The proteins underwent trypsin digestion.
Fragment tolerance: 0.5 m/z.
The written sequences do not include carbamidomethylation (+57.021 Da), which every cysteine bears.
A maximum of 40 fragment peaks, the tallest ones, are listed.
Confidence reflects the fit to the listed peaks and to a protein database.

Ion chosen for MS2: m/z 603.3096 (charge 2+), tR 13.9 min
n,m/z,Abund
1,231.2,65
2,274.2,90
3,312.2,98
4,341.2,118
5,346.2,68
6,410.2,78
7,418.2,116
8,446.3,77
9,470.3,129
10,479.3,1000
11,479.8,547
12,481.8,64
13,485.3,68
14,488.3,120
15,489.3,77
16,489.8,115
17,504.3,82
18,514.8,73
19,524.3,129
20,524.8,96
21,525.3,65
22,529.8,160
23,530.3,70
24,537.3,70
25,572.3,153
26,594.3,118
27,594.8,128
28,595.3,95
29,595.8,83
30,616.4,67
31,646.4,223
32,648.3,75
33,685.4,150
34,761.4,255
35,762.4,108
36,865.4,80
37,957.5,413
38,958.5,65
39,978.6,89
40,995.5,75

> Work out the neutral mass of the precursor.
Neutral mass = 2 × (m/z − 1.00728) = 1204.605 Da.

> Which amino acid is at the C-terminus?
The residue is arginine (R).

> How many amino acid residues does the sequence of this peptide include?
A total of 11 residues.

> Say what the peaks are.
479.3 is y9++, 957.5 is y9+, 761.4 is y7+, 646.4 is y6+, 529.8 is y10++, 572.3 is y5-NH3+, 470.3 is y4-H2O+ or y9-H2O++, 488.3 is y4+, 594.3 is prec-H2O++, 762.4 is y7+ iso1, 274.2 is y2+, 346.2 is b3+, 231.2 is b2-H2O+, 958.5 is y9+ iso1

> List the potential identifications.
FTPVDGTVDVR
Probability: 0.99